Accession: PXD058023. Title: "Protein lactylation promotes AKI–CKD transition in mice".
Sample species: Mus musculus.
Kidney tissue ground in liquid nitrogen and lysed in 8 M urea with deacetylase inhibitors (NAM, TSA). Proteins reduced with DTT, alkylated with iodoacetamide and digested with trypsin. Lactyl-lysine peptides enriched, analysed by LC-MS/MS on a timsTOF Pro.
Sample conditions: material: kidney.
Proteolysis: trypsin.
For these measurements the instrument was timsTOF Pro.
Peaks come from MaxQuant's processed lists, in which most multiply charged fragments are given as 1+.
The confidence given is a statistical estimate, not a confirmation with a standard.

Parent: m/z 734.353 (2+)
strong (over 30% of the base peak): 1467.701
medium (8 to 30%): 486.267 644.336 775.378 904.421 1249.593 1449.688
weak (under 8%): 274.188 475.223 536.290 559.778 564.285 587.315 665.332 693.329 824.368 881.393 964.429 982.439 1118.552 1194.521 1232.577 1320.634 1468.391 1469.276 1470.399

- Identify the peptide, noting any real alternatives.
  FAMK(+86.04)EMGTPDVR
How sure: 90%

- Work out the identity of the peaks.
  - y(2), 274.188
- MK(+86.04)E internal, 475.223
- y(4), 486.267
- a(4), 536.290
- y(9)^2, 559.778
- b(4), 564.285
- y(5), 587.315
- y(6), 644.336
- a(5), 665.332
- b(5), 693.329
- y(7), 775.378
- b(6), 824.368
- b(7), 881.393
- y(8), 904.421
- b(8)-H2O, 964.429
- b(8), 982.439
- y(9), 1118.552
- b(10), 1194.521
- y(10)-NH3, 1232.577
- y(10), 1249.593
- y(11), 1320.634
- p, 1467.701

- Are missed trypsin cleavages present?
  No.

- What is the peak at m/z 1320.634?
  Ion y(11) is the peak at m/z 1320.634: the last 11 residues (AMKEMGTPDVR), charge 1+.

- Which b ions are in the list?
  b4, b5, b6, b7, b8 and b10.